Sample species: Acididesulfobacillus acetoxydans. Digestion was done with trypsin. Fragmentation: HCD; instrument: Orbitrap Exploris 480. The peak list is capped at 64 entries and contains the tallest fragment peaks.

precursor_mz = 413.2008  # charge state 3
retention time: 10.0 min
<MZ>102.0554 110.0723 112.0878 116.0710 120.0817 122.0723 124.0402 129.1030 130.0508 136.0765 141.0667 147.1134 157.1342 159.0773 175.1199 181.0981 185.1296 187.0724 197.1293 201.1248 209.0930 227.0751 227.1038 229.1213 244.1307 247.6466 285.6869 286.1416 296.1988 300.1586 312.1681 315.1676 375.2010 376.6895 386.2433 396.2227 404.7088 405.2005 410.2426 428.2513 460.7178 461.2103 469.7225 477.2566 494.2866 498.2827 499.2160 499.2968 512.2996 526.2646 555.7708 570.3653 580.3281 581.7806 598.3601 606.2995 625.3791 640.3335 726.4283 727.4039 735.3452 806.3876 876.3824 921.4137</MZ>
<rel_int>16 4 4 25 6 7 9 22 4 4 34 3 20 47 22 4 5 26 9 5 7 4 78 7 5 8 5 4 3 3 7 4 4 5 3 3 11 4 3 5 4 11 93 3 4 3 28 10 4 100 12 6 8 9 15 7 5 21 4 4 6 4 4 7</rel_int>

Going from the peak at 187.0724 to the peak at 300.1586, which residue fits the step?
The match is leucine or isoleucine (L/I): gap 113.0862, residue mass 113.0841.

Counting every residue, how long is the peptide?
10 residues long.

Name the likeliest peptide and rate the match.
GEIDAEEYRR, probability 99%

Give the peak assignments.
imm E at 102.06; imm R-NH3 at 112.09; imm Y at 136.08; a2 at 159.08; y1 at 175.12; b2 at 187.07; int(ID-CO) at 201.12; int(ID) at 229.12; y3^2 at 247.65; b3 at 300.16; y4^2 at 312.17; y5^2 at 376.69; y7-H2O^2 at 460.72; y7-NH3^2 at 461.21; y7^2 at 469.72; y3-NH3 at 477.26; y3 at 494.29; y8^2 at 526.26; y9-H2O^2 at 581.78; y4-NH3 at 606.30; y5-NH3 at 735.35; y6-NH3 at 806.39; y7-NH3 at 921.41

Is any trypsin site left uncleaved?
Yes, 1: after R9.

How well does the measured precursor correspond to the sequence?
The expected m/z is 413.1984, making the error +5.7 ppm.

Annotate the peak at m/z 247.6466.
The ion at m/z 247.6466 is y3^2, corresponding to the last 3 residues (YRR), charge 2+.

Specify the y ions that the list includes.
y1, y3, y4, y5, y7 and y8.